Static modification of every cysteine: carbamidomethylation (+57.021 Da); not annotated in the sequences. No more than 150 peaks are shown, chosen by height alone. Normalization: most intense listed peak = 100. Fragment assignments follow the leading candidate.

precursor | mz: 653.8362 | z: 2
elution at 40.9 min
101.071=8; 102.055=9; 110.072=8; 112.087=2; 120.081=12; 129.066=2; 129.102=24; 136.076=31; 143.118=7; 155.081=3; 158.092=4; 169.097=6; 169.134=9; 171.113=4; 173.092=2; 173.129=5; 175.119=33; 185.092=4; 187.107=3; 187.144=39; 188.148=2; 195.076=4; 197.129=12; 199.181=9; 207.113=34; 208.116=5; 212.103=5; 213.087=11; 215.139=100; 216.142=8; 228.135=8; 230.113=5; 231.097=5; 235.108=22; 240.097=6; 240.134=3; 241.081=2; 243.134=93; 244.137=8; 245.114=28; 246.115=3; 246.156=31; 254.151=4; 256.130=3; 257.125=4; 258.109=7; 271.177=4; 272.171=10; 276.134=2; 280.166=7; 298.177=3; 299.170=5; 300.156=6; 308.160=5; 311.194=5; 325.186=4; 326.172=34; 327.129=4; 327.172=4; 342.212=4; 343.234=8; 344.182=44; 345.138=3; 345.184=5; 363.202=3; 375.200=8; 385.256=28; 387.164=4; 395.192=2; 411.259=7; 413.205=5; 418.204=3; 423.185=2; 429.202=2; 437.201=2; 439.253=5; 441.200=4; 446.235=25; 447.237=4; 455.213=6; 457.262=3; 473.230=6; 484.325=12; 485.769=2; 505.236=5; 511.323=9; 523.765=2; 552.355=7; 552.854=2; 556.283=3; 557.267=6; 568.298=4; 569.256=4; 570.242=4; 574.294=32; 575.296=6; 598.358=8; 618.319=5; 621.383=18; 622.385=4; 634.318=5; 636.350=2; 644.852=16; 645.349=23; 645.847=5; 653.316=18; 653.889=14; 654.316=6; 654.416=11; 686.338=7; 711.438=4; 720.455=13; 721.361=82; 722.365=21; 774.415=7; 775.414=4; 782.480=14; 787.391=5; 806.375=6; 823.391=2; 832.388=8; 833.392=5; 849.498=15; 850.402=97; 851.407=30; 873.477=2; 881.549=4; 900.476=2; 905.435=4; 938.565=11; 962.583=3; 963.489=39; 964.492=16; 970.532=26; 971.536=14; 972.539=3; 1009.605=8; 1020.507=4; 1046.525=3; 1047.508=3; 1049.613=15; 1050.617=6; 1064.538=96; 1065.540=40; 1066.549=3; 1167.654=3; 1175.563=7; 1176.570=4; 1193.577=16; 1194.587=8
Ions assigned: 101.071 is immonium Q | 102.055 is immonium E | 112.087 is immonium R-NH3 | 120.081 is immonium F | 158.092 is y(1)-NH3 | 175.119 is y(1) | 213.087 is ET-H2O internal | 215.139 is a(2) | 216.142 is a(2) isotope | 231.097 is ET internal | 243.134 is b(2) | 244.137 is b(2) isotope | 246.156 is y(2) | 276.134 is FQ internal | 326.172 is b(3)-H2O | 327.172 is b(3)-H2O isotope | 344.182 is b(3) | 345.184 is b(3) isotope | 375.200 is y(3) | 439.253 is b(4)-H2O | 446.235 is y(4) | 447.237 is y(4) isotope | 457.262 is b(4) | 523.765 is y(9)-H2O++ | 556.283 is y(5)-H2O | 557.267 is y(5)-NH3 | 568.298 is b(5)-H2O | 574.294 is y(5) | 575.296 is y(5) isotope | 721.361 is y(6) | 722.365 is y(6) isotope | 832.388 is y(7)-H2O | 833.392 is y(7)-H2O isotope | 850.402 is y(7) | 851.407 is y(7) isotope | 963.489 is y(8) | 964.492 is y(8) isotope | 1046.525 is y(9)-H2O | 1047.508 is y(9)-NH3 | 1064.538 is y(9) | 1065.540 is y(9) isotope | 1066.549 is y(9) 2nd isotope | 1175.563 is y(10)-H2O | 1176.570 is y(10)-H2O isotope | 1193.577 is y(10) | 1194.587 is y(10) isotope
First choice: IETLEFQAEAR (prob. 99%)
Mods: none | Formula: C57H91N15O20 | Theoretical neutral mass: 1305.6565 Da | Mass error: +1.0 ppm | Cleavages seen: 10 of 10 | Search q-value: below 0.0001 | Protein match: Chaperone protein HtpG (htpG, Q0RIP0) | Position in protein: 9-19 | Measured neutral mass: 1305.658 Da
Probably co-isolated: GLGAAGVAISPAPVK (2+, m/z 654.39): 171.113 is b(2) | 228.135 is b(3) | 299.170 is b(4) | 343.234 is y(3) | 511.323 is y(5) | 598.358 is y(6) | 711.438 is y(7) | 782.480 is y(8) | 881.549 is y(9) | 938.565 is y(10) | 1009.605 is y(11)

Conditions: Biological source: Frankia alni ACN14a. The proteins had been digested by trypsin. Instrument of acquisition: Q Exactive.